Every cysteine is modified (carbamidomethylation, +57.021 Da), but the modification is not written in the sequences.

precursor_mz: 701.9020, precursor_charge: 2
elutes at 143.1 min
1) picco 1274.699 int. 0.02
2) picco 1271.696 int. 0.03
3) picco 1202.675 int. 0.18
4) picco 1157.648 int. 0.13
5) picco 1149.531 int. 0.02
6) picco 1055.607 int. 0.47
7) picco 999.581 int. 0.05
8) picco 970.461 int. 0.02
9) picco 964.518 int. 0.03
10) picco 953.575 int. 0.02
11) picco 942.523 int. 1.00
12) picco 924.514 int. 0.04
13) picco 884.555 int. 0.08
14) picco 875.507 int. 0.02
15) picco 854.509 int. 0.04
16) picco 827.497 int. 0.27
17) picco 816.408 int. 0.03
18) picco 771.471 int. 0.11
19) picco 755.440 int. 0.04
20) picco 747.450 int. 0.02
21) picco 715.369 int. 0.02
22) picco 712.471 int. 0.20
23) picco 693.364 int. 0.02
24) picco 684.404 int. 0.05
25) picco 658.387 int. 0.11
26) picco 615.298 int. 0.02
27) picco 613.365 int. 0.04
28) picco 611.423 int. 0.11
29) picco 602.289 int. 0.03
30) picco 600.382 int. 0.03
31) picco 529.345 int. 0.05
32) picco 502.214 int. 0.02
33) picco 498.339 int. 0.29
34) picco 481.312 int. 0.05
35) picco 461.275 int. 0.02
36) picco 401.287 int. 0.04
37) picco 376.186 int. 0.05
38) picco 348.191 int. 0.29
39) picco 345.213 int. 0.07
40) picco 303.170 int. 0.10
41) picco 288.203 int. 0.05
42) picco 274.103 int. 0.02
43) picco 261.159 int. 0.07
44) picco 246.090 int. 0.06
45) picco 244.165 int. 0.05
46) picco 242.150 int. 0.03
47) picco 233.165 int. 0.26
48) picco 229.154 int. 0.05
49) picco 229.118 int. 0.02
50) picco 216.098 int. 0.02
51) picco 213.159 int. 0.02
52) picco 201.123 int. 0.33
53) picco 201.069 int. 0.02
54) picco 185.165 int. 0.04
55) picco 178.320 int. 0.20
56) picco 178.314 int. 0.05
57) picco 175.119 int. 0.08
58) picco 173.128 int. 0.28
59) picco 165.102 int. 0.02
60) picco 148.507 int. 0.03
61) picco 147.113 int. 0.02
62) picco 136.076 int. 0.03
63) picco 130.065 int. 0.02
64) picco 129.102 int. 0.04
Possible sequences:
1. SLFIDDTLPILR (0.99)
Calculated monoisotopic mass: 1401.7868 Da
Cleavages seen: 11 of 11
Neutral mass: 1401.789 Da
Order taken from the database: none
Annotated peaks:
175.12: y1
288.20: y2
401.29: y3
498.34: y4
611.42: y5
712.47: y6
827.50: y7
942.52: y8
1055.61: y9
1202.68: y10
658.39: y11²⁺
201.12: b2
348.19: b3
461.28: b4
481.31: y4-NH3
924.51: y8-H2O
173.13: a2
229.12: int ID
233.17: int LF-CO
261.16: int LF
376.19: int FID
Further peaks fit a co-eluting peptide: MNTGDLLEQLLR (2+, m/z 701.87): b2 246.09, y4 529.35, y6 771.47, y7 884.56, y8 999.58, y10 1157.65, y11 1271.70

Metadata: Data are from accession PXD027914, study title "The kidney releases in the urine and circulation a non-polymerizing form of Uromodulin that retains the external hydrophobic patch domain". Recorded for this sample: organism: Homo sapiens; method: Orbitrap Fusion Lumos, trypsin digest, EThcD. Protein cleavage by trypsin. Which fragmentation method? HCD.